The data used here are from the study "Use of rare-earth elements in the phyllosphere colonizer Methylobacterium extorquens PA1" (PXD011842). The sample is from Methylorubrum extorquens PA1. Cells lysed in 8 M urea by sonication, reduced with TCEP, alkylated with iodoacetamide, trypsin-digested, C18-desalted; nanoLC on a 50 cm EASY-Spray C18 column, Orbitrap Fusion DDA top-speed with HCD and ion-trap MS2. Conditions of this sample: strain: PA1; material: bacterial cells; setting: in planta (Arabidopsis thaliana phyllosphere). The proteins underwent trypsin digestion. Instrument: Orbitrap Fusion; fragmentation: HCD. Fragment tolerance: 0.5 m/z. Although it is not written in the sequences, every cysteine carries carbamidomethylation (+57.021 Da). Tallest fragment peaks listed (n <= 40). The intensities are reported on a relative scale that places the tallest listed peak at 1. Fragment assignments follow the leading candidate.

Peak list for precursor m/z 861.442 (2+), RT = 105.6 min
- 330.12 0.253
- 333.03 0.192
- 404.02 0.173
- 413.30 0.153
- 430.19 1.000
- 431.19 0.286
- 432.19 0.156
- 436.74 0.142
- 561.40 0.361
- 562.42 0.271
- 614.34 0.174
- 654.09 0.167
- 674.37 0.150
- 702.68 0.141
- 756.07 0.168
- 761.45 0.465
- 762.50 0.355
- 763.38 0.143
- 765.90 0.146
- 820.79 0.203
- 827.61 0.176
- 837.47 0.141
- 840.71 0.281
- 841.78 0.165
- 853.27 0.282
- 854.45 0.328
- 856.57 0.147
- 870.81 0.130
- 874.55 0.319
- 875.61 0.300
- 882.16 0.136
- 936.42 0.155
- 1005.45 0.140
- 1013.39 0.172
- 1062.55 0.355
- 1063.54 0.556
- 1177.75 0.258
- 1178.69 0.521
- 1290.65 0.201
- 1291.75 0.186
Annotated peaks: 333.03 is y3, 413.30 is y4-NH3, 430.19 is y4, 431.19 is y4 iso1, 561.40 is y5, 674.37 is y6, 761.45 is y7, 853.27 is precursor-NH3(2+), 856.57 is y8-H2O, 874.55 is y8, 1005.45 is y9, 1062.55 is y10, 1177.75 is y11, 1290.65 is y12, 1291.75 is y12 iso1
Proposed peptide: AGVGFLDGMLSLMPSAR 99%
Elemental formula: C75H124N20O22S2; Share of listed intensity explained: 45%; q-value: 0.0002; From protein: Uracil phosphoribosyltransferase (upp, A0A1S1P807); Protein positions: 87-103